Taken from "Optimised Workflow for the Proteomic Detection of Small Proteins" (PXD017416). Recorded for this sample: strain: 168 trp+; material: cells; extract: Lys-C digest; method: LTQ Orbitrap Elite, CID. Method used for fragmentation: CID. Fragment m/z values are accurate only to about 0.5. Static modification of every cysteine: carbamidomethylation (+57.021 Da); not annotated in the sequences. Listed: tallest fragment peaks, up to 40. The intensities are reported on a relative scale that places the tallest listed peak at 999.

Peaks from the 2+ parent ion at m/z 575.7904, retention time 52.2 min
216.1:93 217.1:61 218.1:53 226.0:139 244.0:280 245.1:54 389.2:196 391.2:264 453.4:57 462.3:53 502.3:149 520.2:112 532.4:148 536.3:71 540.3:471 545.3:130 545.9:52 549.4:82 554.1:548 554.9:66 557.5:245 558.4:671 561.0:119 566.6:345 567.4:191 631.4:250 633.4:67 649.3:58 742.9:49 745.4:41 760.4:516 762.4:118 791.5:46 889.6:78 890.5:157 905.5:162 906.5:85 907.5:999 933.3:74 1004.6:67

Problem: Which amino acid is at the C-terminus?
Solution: K, lysine.

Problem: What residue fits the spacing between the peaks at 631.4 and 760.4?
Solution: The residue matching the gap of 129.0 is glutamate (E), residue mass 129.0.

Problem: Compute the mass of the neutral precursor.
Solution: The m/z less the proton mass (1.00728), all multiplied by 2, is 1149.566 Da.

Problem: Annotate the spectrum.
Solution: 216.1: a2; 218.1: y2; 226.0: b2-H2O; 244.0: b2; 389.2: y3; 391.2: b3; 502.3: y4; 520.2: b4; 566.6: parent-H2O 2+; 631.4: y5; 649.3: b5; 745.4: b6-NH3; 760.4: y6; 762.4: b6; 889.6: y7-H2O; 890.5: y7-NH3; 905.5: a7; 907.5: y7; 933.3: b7; 1004.6: b8

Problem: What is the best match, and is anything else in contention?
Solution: NEFEEIK(+43.01)AK (strong, 90%)

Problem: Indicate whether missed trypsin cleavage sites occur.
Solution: Zero missed sites.